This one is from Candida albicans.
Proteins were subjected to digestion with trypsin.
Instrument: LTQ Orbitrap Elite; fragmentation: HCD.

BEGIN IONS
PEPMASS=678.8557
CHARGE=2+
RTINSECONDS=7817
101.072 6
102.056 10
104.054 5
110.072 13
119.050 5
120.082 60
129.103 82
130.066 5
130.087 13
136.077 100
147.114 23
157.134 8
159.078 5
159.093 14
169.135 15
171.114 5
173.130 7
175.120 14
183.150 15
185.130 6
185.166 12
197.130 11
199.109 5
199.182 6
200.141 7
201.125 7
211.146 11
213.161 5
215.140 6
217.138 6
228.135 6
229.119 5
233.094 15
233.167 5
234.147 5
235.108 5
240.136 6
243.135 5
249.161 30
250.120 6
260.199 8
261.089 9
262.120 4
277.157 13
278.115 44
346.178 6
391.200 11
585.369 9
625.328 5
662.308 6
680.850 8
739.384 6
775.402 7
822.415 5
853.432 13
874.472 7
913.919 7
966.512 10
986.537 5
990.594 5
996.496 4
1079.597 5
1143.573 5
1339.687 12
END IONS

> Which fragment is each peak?
136.077 (imm Y) | 129.103 (y1-H2O) | 120.082 (imm F) | 278.115 (b2) | 147.114 (y1) | 130.087 (y1-NH3) | 853.432 (y7) | 391.200 (b3) | 966.512 (y8) | 261.089 (b2-NH3) | 260.199 (y2) | 739.384 (y6) | 250.120 (a2) | 1079.597 (y9) | 104.054 (imm M)

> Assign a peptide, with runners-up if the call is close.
{"YNLLNSFNMIK": "near certain"}

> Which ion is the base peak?
That's imm Y at m/z 136.077, in other words the immonium ion of tyrosine.